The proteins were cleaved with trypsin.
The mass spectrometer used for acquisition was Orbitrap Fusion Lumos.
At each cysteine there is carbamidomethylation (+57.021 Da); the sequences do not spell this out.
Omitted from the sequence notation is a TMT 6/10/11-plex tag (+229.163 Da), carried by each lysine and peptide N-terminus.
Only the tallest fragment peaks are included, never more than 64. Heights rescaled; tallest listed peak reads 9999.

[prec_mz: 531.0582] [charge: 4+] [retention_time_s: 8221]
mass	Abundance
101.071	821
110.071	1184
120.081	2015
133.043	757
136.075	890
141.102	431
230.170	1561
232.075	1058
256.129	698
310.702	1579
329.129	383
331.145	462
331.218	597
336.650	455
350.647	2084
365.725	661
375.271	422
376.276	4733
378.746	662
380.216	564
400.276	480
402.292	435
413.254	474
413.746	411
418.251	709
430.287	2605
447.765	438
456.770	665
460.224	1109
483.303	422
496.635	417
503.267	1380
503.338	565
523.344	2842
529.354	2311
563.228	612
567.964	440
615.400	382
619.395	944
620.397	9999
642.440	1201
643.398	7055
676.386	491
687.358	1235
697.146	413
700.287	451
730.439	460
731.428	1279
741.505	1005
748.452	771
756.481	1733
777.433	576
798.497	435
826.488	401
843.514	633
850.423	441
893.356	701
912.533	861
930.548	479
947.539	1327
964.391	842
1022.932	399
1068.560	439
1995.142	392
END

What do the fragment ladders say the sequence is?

Neutral mass 2120.204 Da (precursor m/z 531.0582, 4+).

y series read C-terminus first; origin at water plus a proton (19.018):
y1 376.276: +357.258 = K(+229.16)
y2 523.344: +147.068 = F
y3 620.397: +97.053 = P
y4 748.452: +128.055 = Q
Beyond the last y ion, up to the whole peptide (MH+): 1372.76 = a gap of unknown composition

b ladder (N-terminus first), start = proton (1.007):
b1 331.218: +330.211 = T with the terminal +229.16
b2 430.287: +99.069 = V
b3 529.354: +99.067 = V
b4 643.398: +114.044 = N
b5 756.481: +113.083 = L/I
b6 843.514: +87.033 = S
b7 930.548: +87.034 = S

Joining the ladders at b 930.548 and y 748.452: 443.22 = a gap of unknown composition

Combined: TVVNLSS(443.22 Da)QPFK. These steps give only the mass of each gap. Read L as L or I.

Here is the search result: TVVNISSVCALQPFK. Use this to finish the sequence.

VC[Carbamidomethyl]AL weighs 443.220, for the gap of 443.22.
Calculated mass 2120.207 Da; observed 2120.204 Da.

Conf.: 0.99
Identified fragments:
y1 376.276
y2 523.344
y3 620.397
y3++ 310.702
y4 748.452
b1 331.218
b2 430.287
b3 529.354
b4 643.398
b5 756.481
b6 843.514
b7 930.548
y4-NH3 731.428
b6-NH3 826.488
b7-H2O 912.533
a2 402.292
a4 615.400
int(CA) 232.075
int(VCA) 331.145
imm(Q) 101.071
imm(F) 120.081
imm(C(cam)) 133.043
tag ion 230.170